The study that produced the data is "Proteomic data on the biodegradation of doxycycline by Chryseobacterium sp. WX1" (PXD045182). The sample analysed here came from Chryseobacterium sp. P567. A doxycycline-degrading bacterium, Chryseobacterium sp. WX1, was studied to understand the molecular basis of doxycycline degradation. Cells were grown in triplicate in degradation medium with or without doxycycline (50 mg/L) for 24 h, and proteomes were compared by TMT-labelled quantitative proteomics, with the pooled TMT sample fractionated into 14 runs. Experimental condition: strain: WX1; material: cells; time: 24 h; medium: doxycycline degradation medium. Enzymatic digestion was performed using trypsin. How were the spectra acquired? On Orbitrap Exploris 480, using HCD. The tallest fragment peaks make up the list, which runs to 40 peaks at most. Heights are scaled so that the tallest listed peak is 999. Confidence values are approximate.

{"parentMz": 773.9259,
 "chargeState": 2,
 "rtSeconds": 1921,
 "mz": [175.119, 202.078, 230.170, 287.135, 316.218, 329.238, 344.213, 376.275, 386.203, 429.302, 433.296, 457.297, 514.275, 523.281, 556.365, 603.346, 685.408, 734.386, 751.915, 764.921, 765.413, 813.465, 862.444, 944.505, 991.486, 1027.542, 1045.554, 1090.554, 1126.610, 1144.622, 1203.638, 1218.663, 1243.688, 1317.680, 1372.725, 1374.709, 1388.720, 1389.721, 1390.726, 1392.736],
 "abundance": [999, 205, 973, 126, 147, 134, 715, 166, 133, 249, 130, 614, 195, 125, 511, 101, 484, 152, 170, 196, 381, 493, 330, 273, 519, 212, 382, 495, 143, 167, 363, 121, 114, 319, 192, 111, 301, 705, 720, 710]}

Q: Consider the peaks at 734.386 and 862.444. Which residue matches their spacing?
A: gap=128.058; residue=glutamine (Q); residue mass=128.059

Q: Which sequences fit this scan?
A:
1. (tmt)-NLVEQMTVVER	0.99

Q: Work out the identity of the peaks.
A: 175.119 y1 +R | 603.346 y5 | 734.386 y6 +M | 862.444 y7 +Q | 991.486 y8 +E | 1090.554 y9 +V | 1203.638 y10 +L | 344.213 b1 +(tmt)-N | 457.297 b2 +L | 556.365 b3 +V | 685.408 b4 +E | 813.465 b5 +Q | 944.505 b6 +M | 1045.554 b7 +T | 1144.622 b8 +V | 1243.688 b9 +V | 1372.725 b10 +E | 287.135 y2-17 | 386.203 y3-17 | 1027.542 b7-18 | 1126.610 b8-18 | 316.218 a1 | 429.302 a2 | 764.921 p-18(2+) | 765.413 p-17(2+) | 230.170 tag ion